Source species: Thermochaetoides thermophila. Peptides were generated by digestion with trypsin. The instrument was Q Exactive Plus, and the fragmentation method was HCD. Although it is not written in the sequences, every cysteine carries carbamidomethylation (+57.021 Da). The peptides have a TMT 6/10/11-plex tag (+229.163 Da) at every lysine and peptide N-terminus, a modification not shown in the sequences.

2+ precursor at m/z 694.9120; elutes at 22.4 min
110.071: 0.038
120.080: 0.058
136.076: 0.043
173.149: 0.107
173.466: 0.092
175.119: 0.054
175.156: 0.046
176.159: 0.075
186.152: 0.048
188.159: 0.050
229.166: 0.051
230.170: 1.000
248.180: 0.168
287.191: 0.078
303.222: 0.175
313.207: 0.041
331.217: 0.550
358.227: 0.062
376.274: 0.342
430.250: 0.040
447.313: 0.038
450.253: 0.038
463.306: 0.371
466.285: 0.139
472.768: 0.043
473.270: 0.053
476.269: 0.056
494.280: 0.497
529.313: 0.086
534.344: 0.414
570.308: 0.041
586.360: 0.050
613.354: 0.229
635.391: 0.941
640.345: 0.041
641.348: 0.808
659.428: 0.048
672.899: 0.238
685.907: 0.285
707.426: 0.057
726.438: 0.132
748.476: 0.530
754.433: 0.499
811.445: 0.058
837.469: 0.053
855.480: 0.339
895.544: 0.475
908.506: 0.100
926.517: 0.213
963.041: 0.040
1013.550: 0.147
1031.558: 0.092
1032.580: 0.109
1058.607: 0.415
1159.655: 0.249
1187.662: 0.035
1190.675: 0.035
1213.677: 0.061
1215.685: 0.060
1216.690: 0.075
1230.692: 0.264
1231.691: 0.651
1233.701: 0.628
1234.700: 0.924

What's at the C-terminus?
K = lysine.

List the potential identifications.
TYFITASK (99%)

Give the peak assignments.
- 376.274: y1
- 463.306: y2
- 534.344: y3
- 635.391: y4
- 748.476: y5
- 895.544: y6
- 1058.607: y7
- 331.217: b1
- 494.280: b2
- 641.348: b3
- 754.433: b4
- 855.480: b5
- 926.517: b6
- 1013.550: b7
- 476.269: b2-H2O
- 837.469: b5-H2O
- 908.506: b6-H2O
- 303.222: a1
- 466.285: a2
- 613.354: a3
- 726.438: a4
- 685.907: precursor-H2O++
- 120.080: immonium F
- 136.076: immonium Y
- 230.170: whole tag

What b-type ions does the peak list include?
b1, b2, b3, b4, b5, b6 and b7.

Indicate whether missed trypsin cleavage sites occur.
It has none.

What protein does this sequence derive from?
Eukaryotic translation initiation factor 3 subunit I (TIF34, G0S9H3, Chaetomium thermophilum), residues 204 to 211.

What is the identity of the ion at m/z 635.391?
m/z: 635.391 | Ion: y4 | Description: the last 4 residues (TASK), charge 1+